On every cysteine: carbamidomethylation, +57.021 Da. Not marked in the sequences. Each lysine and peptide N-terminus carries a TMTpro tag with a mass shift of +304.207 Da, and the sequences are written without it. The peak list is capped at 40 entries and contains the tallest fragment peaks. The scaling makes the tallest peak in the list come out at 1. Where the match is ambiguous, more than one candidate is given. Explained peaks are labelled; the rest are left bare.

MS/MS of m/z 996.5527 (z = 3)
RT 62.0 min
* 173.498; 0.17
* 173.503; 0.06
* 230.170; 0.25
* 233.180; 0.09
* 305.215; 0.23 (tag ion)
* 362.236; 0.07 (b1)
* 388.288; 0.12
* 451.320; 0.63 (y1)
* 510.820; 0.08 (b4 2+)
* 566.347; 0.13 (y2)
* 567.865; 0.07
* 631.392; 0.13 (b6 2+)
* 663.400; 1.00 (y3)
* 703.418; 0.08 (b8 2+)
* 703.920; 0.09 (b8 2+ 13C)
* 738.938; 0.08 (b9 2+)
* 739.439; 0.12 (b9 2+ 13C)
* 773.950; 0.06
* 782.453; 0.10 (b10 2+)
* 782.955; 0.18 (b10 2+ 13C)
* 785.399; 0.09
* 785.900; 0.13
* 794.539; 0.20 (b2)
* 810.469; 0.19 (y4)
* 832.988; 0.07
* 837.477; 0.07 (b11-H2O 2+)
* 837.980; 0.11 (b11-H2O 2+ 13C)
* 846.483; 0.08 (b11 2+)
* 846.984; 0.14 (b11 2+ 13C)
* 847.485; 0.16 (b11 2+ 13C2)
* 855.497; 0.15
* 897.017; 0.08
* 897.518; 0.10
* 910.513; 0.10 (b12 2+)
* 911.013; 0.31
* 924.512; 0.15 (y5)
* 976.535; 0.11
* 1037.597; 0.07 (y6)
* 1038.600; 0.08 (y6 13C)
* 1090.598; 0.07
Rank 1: GKPELQGSASQQMLNFPDK 99%
Modified residues: only the fixed ones; Calculated monoisotopic mass: 2986.6368 Da; Bond coverage: 15 of 18; Protein match: SWI/SNF related, matrix associated, actin dependent regulator of chromatin, subfamily c, member 2 (Smarcc2, D4A510); Species: Rattus norvegicus; Observed mass: 2986.636 Da; Order taken from the database: P3-E4, L5-Q6, G7-S8

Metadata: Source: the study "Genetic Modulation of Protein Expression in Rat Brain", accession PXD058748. Taxonomy: Rattus norvegicus. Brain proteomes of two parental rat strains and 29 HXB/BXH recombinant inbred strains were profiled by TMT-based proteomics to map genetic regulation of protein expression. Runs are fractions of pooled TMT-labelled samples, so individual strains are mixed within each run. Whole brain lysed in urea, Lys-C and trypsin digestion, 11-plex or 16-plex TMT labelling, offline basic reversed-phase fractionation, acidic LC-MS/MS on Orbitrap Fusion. Sample conditions: material: whole brain. The digestion used trypsin. Spectra were acquired by HCD fragmentation; the instrument was Orbitrap Fusion.